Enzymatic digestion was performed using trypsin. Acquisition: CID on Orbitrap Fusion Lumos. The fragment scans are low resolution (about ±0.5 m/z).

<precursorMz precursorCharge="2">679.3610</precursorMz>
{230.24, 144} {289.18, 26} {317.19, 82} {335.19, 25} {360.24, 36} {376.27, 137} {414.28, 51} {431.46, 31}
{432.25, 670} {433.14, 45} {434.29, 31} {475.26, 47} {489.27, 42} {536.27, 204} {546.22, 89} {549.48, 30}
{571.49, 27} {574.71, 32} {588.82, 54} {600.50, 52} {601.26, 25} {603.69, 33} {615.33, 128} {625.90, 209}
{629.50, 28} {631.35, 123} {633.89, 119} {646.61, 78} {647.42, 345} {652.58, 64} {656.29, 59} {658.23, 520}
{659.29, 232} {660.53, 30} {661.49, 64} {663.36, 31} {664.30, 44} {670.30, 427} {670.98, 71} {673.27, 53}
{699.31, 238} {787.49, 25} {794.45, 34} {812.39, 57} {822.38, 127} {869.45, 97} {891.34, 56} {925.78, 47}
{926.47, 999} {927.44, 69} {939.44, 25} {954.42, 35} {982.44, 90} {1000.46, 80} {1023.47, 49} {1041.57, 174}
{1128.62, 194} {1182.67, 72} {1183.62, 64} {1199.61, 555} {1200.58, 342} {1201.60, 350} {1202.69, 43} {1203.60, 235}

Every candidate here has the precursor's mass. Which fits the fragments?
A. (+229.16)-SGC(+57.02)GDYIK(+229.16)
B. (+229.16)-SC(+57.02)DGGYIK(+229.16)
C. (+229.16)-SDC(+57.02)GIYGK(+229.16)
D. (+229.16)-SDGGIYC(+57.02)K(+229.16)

Answer: D, (+229.16)-SDGGIYC(+57.02)K(+229.16). The b and y ions that match come to 7 for A, 7 for B, 8 for C and 14 for D.

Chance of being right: 99%
Peak annotations: 376.27 y1, 536.27 y2, 699.31 y3, 812.39 y4, 869.45 y5, 926.47 y6, 1041.57 y7, 317.19 b1, 432.25 b2, 489.27 b3, 546.22 b4, 822.38 b6, 982.44 b7, 1023.47 y7-H2O, 414.28 b2-H2O, 289.18 a1, 631.35 a5, 954.42 a7, 670.30 parent-H2O(2+), 433.14 b2+i, 927.44 y6+i